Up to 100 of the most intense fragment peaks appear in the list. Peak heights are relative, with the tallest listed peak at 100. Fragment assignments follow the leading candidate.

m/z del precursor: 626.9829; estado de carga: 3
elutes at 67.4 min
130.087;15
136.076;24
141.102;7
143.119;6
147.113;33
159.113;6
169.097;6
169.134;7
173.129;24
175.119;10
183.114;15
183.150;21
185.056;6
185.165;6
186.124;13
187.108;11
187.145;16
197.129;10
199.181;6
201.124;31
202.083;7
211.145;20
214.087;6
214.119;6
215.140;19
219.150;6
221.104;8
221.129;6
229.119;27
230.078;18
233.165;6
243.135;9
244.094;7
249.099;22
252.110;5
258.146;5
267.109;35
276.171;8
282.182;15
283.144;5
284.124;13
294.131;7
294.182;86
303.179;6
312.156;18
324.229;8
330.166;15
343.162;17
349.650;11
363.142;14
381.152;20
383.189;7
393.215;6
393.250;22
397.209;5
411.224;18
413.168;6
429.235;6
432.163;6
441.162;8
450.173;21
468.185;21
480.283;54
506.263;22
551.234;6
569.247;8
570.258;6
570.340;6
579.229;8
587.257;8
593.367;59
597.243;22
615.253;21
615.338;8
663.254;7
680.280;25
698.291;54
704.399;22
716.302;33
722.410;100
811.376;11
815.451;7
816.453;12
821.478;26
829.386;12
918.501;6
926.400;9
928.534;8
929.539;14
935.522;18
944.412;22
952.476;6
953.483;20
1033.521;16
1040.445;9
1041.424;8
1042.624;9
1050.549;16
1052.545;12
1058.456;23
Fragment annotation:
130.087  y1-NH3
147.113  y1
197.129  y3++
249.099  b2-H2O
267.109  b2
276.171  y2-H2O
294.182  y2
312.156  internal EIS-H2O
330.166  internal EIS
343.162  internal LDN
363.142  b3-H2O
381.152  b3
393.250  y3
429.235  internal EISV
450.173  b4-H2O
468.185  b4
480.283  y4
570.258  b10-H2O++
587.257  a5
593.367  y5
597.243  b5-H2O
615.253  b5
704.399  y6-H2O
722.410  y6
Rank 1: EHNSFSLDNIEISVFK
Posterior probability: 99%
PTMs: none
Formula: C84H127N21O28
Intensity explained: 41%
Bonds covered: 10 of 15

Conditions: Conditions of this sample: material: groundwater filter biomass (0.2 µm); setting: karstic carbonate rock aquifer groundwater; extract: phenol-chloroform protein extract, in-gel tryptic digest. Digestion protease: trypsin. Fragmentation was carried out by HCD, with Q Exactive HF as the instrument.